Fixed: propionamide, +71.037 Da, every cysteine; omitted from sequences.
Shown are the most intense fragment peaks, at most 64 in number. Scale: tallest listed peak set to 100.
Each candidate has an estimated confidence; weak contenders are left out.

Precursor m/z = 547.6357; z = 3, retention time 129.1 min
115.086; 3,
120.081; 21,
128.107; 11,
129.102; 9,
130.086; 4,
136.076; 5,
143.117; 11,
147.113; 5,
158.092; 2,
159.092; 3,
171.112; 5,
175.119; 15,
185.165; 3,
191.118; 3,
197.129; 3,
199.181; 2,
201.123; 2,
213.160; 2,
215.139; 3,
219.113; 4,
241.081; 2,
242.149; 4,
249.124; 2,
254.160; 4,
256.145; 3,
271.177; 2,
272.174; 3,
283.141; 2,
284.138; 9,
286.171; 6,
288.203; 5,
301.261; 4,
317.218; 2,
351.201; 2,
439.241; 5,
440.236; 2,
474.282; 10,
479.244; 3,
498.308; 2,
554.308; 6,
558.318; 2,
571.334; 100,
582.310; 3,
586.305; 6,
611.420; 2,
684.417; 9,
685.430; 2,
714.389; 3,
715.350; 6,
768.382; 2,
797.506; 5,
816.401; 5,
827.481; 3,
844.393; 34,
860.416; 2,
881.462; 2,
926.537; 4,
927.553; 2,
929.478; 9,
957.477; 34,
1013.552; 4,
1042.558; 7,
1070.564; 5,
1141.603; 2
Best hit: RPGQFEELIPWIR
Confidence: secure, 99%
Not ruled out: none close
Mods: none
Calculated mass: 1639.8835 Da
Mass error: +1.1 ppm
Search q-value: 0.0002
Neutral mass: 1639.885 Da
Order not fixed by the main ion series: R1-P2, G3-Q4
Peak labels:
115.086; 3 ?,
120.081; 21 imm F,
128.107; 11 ?,
129.102; 9 ?,
130.086; 4 ?,
136.076; 5 ?,
143.117; 11 ?,
147.113; 5 ?,
158.092; 2 y1-NH3,
159.092; 3 imm W,
171.112; 5 ?,
175.119; 15 y1,
185.165; 3 ?,
191.118; 3 ?,
197.129; 3 ?,
199.181; 2 ?,
201.123; 2 ?,
213.160; 2 ?,
215.139; 3 ?,
219.113; 4 ?,
241.081; 2 ?,
242.149; 4 ?,
249.124; 2 ?,
254.160; 4 b2,
256.145; 3 internal PW-CO,
271.177; 2 y2-NH3,
272.174; 3 ?,
283.141; 2 internal PGQ,
284.138; 9 internal PW,
286.171; 6 y4++,
288.203; 5 y2,
301.261; 4 ?,
317.218; 2 ?,
351.201; 2 ?,
439.241; 5 b4,
440.236; 2 ?,
474.282; 10 y3,
479.244; 3 b8++,
498.308; 2 ?,
554.308; 6 y4-NH3,
558.318; 2 ?,
571.334; 100 y4,
582.310; 3 ?,
586.305; 6 b5,
611.420; 2 ?,
684.417; 9 y5,
685.430; 2 ?,
714.389; 3 ?,
715.350; 6 b6,
768.382; 2 ?,
797.506; 5 y6,
816.401; 5 a7,
827.481; 3 ?,
844.393; 34 b7,
860.416; 2 ?,
881.462; 2 ?,
926.537; 4 y7,
927.553; 2 ?,
929.478; 9 a8,
957.477; 34 b8,
1013.552; 4 ?,
1042.558; 7 ?,
1070.564; 5 b9,
1141.603; 2 ?

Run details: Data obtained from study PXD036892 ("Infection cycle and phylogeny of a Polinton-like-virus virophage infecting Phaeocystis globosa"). The sample: method: Q Exactive HF. Cleavage enzyme: trypsin. How were the ions fragmented? By HCD.